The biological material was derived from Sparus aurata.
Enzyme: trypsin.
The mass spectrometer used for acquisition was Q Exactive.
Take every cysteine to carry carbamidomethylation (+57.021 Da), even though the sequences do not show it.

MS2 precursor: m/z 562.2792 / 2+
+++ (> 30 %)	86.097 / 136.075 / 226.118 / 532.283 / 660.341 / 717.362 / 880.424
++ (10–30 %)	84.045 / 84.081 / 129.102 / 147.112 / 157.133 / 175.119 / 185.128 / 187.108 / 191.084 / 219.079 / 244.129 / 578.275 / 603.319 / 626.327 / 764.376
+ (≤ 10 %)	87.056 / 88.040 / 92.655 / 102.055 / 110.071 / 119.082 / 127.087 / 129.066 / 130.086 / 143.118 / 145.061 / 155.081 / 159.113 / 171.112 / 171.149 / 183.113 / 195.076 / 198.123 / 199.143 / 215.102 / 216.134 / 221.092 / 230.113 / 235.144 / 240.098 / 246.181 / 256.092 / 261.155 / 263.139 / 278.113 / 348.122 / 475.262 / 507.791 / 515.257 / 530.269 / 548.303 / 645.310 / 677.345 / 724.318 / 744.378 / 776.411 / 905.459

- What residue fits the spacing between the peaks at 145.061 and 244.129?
  Spacing 99.068 -> valine (V), residue mass 99.068.

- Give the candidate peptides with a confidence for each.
  * GSVYGGAGGSGVR (99%)

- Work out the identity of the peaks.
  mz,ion
129.066,int GA
136.075,imm. Y
145.061,b2
159.113,int SV-CO
175.119,y1
187.108,int SV
216.134,a3
221.092,int YG
226.118,b3-H2O
235.144,int VY-CO
244.129,b3
263.139,int VY
278.113,int YGG
475.262,y5
515.257,y6-NH3
532.283,y6
603.319,y7
660.341,y8
717.362,y9
880.424,y10

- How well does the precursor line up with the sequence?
  Calculation gives m/z 562.2782, hence an error of +1.8 ppm.

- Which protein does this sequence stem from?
  Keratin, type I cytoskeletal 13-like (LOC115575999, A0A671WEC4), residues 24 to 36 (other genes whose proteins hold it: 2).